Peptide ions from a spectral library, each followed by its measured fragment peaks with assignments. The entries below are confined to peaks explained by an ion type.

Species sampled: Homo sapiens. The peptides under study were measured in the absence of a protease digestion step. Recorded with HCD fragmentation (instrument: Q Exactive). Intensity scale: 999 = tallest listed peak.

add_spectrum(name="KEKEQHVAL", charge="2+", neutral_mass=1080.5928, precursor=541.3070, ions=[(84.081, 337, "imm. K-NH3"), (86.097, 255, "imm. L/I"), (102.055, 63, "imm. E"), (110.072, 124, "imm. H"), (171.113, 58, "int VA"), (203.139, 152, "y2"), (240.134, 86, "b2-H2O"), (284.161, 68, "y5++"), (390.703, 95, "b6++"), (431.238, 223, "b7-H2O++"), (431.730, 297, "b7-NH3++"), (440.241, 999, "b7++"), (467.244, 63, "b8-NH3++"), (475.756, 251, "b8++"), (532.796, 177, "prec-NH3++"), (780.392, 86, "b6"), (824.464, 60, "y7"), (879.473, 116, "b7"), (953.503, 58, "y8")])
Reliability: high

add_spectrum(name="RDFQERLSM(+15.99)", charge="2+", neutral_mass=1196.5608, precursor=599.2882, ions=[(86.097, 94, "imm. L/I"), (166.053, 46, "y1"), (189.087, 28, "y2-CH4SO"), (253.085, 26, "y2"), (272.136, 36, "b2"), (416.707, 22, "b6++"), (516.768, 31, "b8++"), (567.289, 999, "prec-CH4SO++"), (590.282, 188, "prec-H2O++"), (676.305, 18, "b5"), (926.437, 21, "y7"), (928.464, 25, "b7-NH3")])
Reliability: very high